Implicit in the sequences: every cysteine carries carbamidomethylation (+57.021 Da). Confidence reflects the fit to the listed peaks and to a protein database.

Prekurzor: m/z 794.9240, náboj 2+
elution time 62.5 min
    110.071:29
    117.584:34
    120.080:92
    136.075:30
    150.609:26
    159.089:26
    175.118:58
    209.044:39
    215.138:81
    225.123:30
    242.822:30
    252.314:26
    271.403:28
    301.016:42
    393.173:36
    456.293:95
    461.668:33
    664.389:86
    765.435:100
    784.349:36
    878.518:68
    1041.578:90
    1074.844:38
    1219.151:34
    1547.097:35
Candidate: ELTGFYITAHPLAR
Match confidence: 90%
Mods: none
Monoisotopic mass: 1587.8409 Da
Precursor mass error: -4.7 ppm
Bonds covered: 6 of 13
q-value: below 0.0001
Protein match: DNA polymerase III subunit alpha (dnaE, A0A0K2GC83)
Organism: Nitrospira moscoviensis
Observed mass: 1587.833 Da
Residues the ladder does not order: E1-F5, A9-H10, P11-A13
Assignments:
ion	m/z
y7	765.435
y4	456.293
immonium F	120.080
y9	1041.578
y6	664.389
a2	215.138
y8	878.518
y1	175.118
immonium Y	136.075
b2-H2O	225.123
immonium H	110.071

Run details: Sample species: Nitrospira moscoviensis. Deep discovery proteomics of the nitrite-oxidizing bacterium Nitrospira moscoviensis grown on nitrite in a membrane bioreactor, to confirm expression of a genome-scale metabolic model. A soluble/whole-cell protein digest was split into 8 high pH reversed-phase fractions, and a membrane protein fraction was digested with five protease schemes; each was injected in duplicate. Digested with trypsin. Instrument: Q Exactive.